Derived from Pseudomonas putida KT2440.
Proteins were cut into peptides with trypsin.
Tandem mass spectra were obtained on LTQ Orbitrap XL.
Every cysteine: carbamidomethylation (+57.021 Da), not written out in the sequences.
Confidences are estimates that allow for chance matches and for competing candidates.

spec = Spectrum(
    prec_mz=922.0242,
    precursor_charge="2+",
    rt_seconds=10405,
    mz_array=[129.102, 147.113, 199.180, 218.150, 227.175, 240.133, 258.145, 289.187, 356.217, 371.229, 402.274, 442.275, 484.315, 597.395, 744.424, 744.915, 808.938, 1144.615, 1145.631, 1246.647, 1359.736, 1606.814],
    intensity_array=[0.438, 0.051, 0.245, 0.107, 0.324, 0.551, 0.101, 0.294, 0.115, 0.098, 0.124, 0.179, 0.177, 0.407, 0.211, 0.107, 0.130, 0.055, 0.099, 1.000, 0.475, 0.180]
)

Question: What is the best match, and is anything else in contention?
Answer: ILEKLGEESVETIIAAK
Confidence: 99%
Could also be: -

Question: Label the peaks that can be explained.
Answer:
- 1246.647: y12
- 240.133: internal-EK-18
- 1359.736: y13
- 129.102: y1-18
- 597.395: b5
- 227.175: b2
- 289.187: y3
- 199.180: a2
- 744.424: y14^2+
- 484.315: b4
- 808.938: y15^2+
- 402.274: y4
- 356.217: b3
- 218.150: y2
- 258.145: internal-EK
- 371.229: internal-LEK
- 147.113: y1

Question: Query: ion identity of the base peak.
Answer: m/z: 1246.647 | Ion: y12 | Description: the last 12 residues (GEESVETIIAAK), charge 1+

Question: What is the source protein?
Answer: Phosphoribosyl-ATP pyrophosphatase (hisE, Q88D14), residues 36 to 52.